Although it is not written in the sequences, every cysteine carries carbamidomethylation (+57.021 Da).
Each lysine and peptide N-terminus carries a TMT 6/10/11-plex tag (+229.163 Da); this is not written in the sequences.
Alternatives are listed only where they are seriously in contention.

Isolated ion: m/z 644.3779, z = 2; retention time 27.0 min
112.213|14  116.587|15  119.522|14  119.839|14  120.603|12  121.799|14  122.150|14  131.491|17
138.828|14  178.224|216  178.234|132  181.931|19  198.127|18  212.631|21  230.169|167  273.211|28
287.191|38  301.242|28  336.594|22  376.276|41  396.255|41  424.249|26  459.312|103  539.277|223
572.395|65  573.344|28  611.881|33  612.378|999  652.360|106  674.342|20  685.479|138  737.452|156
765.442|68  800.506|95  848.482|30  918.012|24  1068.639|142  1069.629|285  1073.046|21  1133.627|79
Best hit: GHDLIM[Oxidation]K
Confidence: 0.99
Modifications: oxidation on M6 | Elemental formula: C51[13C]8H100N12[15N]2O15S | Theoretical neutral mass: 1286.7422 Da | Error: -0.8 ppm | Share of listed intensity explained: 65% | Cleavages seen: 6 of 6 | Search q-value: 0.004 | Species: Rattus norvegicus | Neutral mass: 1286.741 Da | Order not shown by the fragments: none
Fragment assignments: 376.276 is y1; 287.191 is b1; 424.249 is b2; 539.277 is b3; 652.360 is b4; 765.442 is b5; 459.312 is y2-CH4SO; 572.395 is y3-CH4SO; 685.479 is y4-CH4SO; 800.506 is y5-CH4SO; 848.482 is b6-CH4SO; 396.255 is a2; 737.452 is a5; 612.378 is parent-CH4SO^2; 230.169 is whole tag

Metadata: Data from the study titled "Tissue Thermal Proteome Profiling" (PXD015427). The material is from Rattus norvegicus. Proteins were subjected to digestion with trypsin. Fragmentation was carried out by HCD, with Q Exactive as the instrument.